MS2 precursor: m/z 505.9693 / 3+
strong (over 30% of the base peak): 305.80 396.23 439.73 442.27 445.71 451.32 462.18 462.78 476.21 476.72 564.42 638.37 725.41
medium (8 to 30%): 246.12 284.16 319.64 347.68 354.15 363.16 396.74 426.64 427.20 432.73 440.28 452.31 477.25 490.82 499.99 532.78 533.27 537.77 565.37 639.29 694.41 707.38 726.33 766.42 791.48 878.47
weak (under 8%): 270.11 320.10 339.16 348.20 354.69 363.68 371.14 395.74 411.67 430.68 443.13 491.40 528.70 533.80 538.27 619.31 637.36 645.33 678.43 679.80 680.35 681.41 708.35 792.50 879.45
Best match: (+304.21)-HPVSPWGK(+304.21) (high, 98%)
Calculated mass: 1514.8855 Da
Error: +0.4 ppm
Intensity explained: 51%
Backbone bonds with an ion: 5 of 7
Order not fixed by the main ion series: P2-V3, W6-G7
Matched peaks: 451.32 is y1, 694.41 is y3, 347.68 is y3²⁺, 791.48 is y4, 396.23 is y4²⁺, 878.47 is y5, 439.73 is y5²⁺, 537.77 is y7²⁺, 442.27 is b1, 638.37 is b3, 319.64 is b3²⁺, 725.41 is b4, 363.16 is b4²⁺, 411.67 is b5²⁺, 533.27 is b7²⁺, 491.40 is y2-NH3, 707.38 is b4-H2O, 499.99 is prec-H2O³⁺, 443.13 is b1+i, 452.31 is y1+i, 639.29 is b3+i, 708.35 is b4-H2O+i, 726.33 is b4+i, 792.50 is y4+i, 879.45 is y5+i

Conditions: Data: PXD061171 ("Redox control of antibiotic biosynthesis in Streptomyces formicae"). The sample is from Streptomyces formicae. The sample: material: whole-cell biomass; medium: SFM agar; time: 5 days growth. The protease used was trypsin. The peptide ions were fragmented by CID; the mass spectrometer was Orbitrap Eclipse. Fragment masses are of low resolution, good to about 0.5 m/z.